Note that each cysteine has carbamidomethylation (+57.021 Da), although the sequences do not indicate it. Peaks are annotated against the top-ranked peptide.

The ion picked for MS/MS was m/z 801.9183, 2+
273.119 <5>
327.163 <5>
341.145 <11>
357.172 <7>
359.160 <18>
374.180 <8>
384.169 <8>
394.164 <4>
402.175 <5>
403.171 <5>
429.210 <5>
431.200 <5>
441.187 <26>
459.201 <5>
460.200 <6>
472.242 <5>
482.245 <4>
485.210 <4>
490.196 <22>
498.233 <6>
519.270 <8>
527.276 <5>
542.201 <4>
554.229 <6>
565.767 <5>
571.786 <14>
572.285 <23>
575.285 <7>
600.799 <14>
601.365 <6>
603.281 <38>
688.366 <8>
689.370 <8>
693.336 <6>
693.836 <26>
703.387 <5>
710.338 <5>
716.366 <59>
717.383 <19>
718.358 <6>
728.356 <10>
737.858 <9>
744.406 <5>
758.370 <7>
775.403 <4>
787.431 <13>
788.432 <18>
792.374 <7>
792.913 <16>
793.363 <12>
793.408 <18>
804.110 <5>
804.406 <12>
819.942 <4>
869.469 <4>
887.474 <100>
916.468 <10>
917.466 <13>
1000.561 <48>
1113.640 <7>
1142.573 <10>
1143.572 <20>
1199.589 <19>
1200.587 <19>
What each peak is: 887.474 is y8 | 716.366 is b6 | 1000.561 is y9 | 603.281 is b5 | 490.196 is b4 | 359.160 is b3 | 793.408 is precursor-NH3++ | 792.913 is precursor-H2O++ | 341.145 is b3-H2O | 519.270 is y4 | 688.366 is a6 | 575.285 is a5 | 1113.640 is y10 | 703.387 is y6 | 744.406 is y13++ | 869.469 is y8-H2O
Possible identities: {"DKDMLLSPAINMVR": "98%"}
Explained intensity: 45%
Bond coverage: 7 of 13
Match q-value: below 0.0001
Measured neutral mass: 1601.822 Da
Residues the ladder does not order: K2-D3, S7-P8, A9-I10, N11-R14
Likely co-fragmented peptide: AGSWGPEEADELLAR (2+), giving 402.175 is b4 | 459.201 is b5 | 601.365 is y5 | 787.431 is y7 | 916.468 is y8 | 1142.573 is y10 | 1199.589 is y11

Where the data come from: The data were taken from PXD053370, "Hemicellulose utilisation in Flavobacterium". Source species: Flavobacterium sp. F52. Recorded for this sample: strain: DSM2064 (UW101); material: whole cells; medium: minimal A medium with xyloglucan. Proteins were cut into peptides with trypsin. Measurements were performed with Orbitrap Fusion as the instrument.